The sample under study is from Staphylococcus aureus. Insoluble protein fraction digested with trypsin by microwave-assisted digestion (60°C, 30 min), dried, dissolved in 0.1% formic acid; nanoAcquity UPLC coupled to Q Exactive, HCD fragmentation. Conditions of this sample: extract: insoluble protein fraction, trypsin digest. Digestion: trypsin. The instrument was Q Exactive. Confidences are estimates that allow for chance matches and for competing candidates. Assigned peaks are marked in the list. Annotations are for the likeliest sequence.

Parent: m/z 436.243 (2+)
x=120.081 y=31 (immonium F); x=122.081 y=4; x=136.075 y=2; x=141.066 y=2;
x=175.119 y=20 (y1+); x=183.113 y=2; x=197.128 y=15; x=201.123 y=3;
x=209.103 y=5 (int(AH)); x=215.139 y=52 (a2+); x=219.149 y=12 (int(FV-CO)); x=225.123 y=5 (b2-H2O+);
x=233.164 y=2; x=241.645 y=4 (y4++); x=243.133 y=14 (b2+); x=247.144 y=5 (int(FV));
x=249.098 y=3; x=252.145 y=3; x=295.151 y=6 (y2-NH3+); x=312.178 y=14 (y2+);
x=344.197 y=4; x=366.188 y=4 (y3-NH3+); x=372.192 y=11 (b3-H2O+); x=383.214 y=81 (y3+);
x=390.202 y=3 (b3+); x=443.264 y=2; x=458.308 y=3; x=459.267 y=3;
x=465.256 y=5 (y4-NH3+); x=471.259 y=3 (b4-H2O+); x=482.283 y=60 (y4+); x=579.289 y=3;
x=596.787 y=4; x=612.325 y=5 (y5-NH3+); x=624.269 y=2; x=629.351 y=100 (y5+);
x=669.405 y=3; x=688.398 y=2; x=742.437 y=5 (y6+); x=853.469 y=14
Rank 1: ELFVAHR (prob. 0.99)
Elemental formula: C40H62N12O10
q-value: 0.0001
Species: Staphylococcus aureus
Measured neutral mass: 870.471 Da